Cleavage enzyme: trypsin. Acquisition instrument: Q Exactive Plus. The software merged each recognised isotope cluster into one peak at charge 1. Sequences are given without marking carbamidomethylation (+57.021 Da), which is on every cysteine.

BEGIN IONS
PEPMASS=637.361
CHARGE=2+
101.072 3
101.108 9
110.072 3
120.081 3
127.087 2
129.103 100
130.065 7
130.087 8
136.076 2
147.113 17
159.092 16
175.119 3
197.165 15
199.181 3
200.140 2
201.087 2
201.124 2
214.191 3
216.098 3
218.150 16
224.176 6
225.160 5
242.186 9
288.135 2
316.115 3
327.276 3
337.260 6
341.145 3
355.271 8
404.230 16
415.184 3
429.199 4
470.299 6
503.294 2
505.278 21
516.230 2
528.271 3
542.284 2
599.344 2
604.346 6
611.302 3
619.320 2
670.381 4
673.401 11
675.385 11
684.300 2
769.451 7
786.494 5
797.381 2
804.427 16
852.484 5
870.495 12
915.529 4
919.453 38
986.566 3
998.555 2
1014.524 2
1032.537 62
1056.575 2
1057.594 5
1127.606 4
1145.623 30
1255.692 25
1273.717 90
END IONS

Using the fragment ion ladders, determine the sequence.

Given a precursor m/z of 637.361 and a charge of 2+, the neutral mass equals 1272.707 Da.

Reading the y ions from the C-terminus, with water plus a proton (19.018) as the start:
y1 147.113: +128.095 = K
y2 218.150: +71.037 = A
y3 404.230: +186.080 = W
y4 505.278: +101.048 = T
y5 604.346: +99.068 = V
y6 675.385: +71.039 = A
y7 804.427: +129.042 = E
y8 919.453: +115.026 = D
y9 1032.537: +113.084 = L/I
y10 1145.623: +113.086 = L/I
Remainder from the last y ion to MH+: 128.09 = K

The b ions, taken from the N-terminus, build up from a proton (1.007):
b2 242.186: +241.179 = a gap (could be K + L/I, in either order)
b3 355.271: +113.085 = L/I
b4 470.299: +115.028 = D
b5 599.344: +129.045 = E
b6 670.381: +71.037 = A
b7 769.451: +99.070 = V
b8 870.495: +101.044 = T
b9 1056.575: +186.080 = W
b10 1127.606: +71.031 = A
Delta mass, final b ion to full peptide (MH+ minus water): 128.10 = K

The peptide matched here is KLIDEAVTWAK; its mass is calculated as 1272.708 Da. Telling L from I takes more than these masses.

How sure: very strong
Fragment ions:
129.103 → y1-H2O
1273.717 → precursor
1032.537 → y9
919.453 → y8
1145.623 → y10
505.278 → y4
147.113 → y1
218.150 → y2
159.092 → immonium W
404.230 → y3
804.427 → y7
870.495 → b8
675.385 → y6
101.108 → a1
242.186 → b2
355.271 → b3
130.087 → y1-NH3
769.451 → b7
224.176 → b2-H2O
604.346 → y5
470.299 → b4
337.260 → b3-H2O
852.484 → b8-H2O
225.160 → b2-NH3
1127.606 → b10
670.381 → b6
429.199 → internal-IDEA
316.115 → internal-DEA
415.184 → internal-DEAV
214.191 → a2
327.276 → a3
200.140 → y2-H2O
201.087 → internal-EA
288.135 → internal-TW
1056.575 → b9
201.124 → y2-NH3
599.344 → b5
1014.524 → y9-H2O